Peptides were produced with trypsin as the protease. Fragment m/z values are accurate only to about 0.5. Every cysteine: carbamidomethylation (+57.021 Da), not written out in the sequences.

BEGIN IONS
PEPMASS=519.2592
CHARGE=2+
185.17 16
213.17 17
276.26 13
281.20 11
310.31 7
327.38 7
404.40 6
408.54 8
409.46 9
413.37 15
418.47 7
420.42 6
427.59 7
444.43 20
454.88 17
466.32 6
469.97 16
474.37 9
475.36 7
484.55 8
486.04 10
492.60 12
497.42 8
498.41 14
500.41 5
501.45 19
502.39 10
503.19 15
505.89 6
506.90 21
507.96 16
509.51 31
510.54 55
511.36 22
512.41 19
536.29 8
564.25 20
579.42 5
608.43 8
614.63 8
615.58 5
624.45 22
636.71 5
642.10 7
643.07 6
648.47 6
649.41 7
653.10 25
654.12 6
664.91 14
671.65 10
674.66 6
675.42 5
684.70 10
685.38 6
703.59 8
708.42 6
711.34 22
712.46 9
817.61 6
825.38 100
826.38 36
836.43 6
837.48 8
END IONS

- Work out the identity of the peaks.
  276.26 -> y2; 564.25 -> y4; 711.34 -> y5; 825.38 -> y6; 413.37 -> y6^2; 469.97 -> y7^2; 213.17 -> b2; 474.37 -> b4; 310.31 -> b3-NH3; 185.17 -> a2; 510.54 -> precursor-H2O^2; 712.46 -> y5 iso1; 826.38 -> y6 iso1

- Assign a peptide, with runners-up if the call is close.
  VLNFCQEK [near certain, 99%]

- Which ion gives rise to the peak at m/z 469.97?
  m/z 469.97: y7^2, the last 7 residues (LNFCQEK), charge 2+.

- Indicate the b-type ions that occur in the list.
  b2 and b4.

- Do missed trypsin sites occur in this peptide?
  Zero missed sites.

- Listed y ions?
  y2, y4, y5, y6 and y7.